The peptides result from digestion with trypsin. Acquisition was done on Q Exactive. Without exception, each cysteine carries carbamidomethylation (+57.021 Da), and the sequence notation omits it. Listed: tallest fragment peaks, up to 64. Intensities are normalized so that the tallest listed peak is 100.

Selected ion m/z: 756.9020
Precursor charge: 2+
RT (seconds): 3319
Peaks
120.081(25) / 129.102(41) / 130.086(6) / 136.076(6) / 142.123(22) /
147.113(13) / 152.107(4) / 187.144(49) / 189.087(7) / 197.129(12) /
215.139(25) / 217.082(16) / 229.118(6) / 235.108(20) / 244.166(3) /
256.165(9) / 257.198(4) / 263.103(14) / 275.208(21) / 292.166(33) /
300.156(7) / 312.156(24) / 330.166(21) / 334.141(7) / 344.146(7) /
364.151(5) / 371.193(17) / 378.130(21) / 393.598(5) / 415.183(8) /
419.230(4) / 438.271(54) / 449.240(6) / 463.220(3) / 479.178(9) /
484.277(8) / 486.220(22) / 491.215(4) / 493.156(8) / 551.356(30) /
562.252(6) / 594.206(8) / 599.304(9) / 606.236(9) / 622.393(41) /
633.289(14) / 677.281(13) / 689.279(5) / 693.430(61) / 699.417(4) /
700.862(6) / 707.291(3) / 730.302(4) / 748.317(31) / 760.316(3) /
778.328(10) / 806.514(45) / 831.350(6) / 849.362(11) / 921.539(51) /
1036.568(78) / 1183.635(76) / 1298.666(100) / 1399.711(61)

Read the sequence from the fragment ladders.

The precursor appears at m/z 756.9020 with charge 2+; its neutral mass is 1511.789 Da.

For the y series, read from the C-terminus and start from water plus a proton (19.018):
y1 147.113: +128.095 = K
y2 275.208: +128.095 = K
y3 438.271: +163.063 = Y
y4 551.356: +113.085 = L/I
y5 622.393: +71.037 = A
y6 693.430: +71.037 = A
y7 806.514: +113.084 = L/I
y8 921.539: +115.025 = D
y9 1036.568: +115.029 = D
y10 1183.635: +147.067 = F
y11 1298.666: +115.031 = D
y12 1399.711: +101.045 = T
Last y -> MH+ (whole peptide): 113.09 = L/I

b ladder (N-terminus first), start = proton (1.007):
b2 215.139: +214.132 = a gap, perhaps L/I + T
b3 330.166: +115.027 = D
b 707.291: +377.125 = unidentified residues

Sequence matched: ITDFDDLAAIYKK (theoretical mass 1511.787 Da). The mass differences alone cannot distinguish L from I.

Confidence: near certain, 99%
Assignments:
120.08 → imm F
129.10 → y1-18
130.09 → y1-17
136.08 → imm Y
147.11 → y1
187.14 → a2
189.09 → internal TD-28
197.13 → b2-18
215.14 → b2
217.08 → internal TD
229.12 → internal DL
235.11 → internal DF-28
256.17 → internal LAA
257.20 → y2-18
263.10 → internal DF
275.21 → y2
292.17 → internal YK
300.16 → internal DLA
312.16 → b3-18
330.17 → b3
344.15 → internal DDL
364.15 → internal TDF
371.19 → internal DLAA
378.13 → internal DFD
415.18 → internal DDLA
419.23 → internal AAIY
438.27 → y3
479.18 → internal TDFD
491.22 → internal FDDL
493.16 → internal DFDD
551.36 → y4
622.39 → y5
689.28 → b6-18
693.43 → y6
707.29 → b6
806.51 → y7
921.54 → y8
1036.57 → y9
1183.64 → y10
1298.67 → y11
1399.71 → y12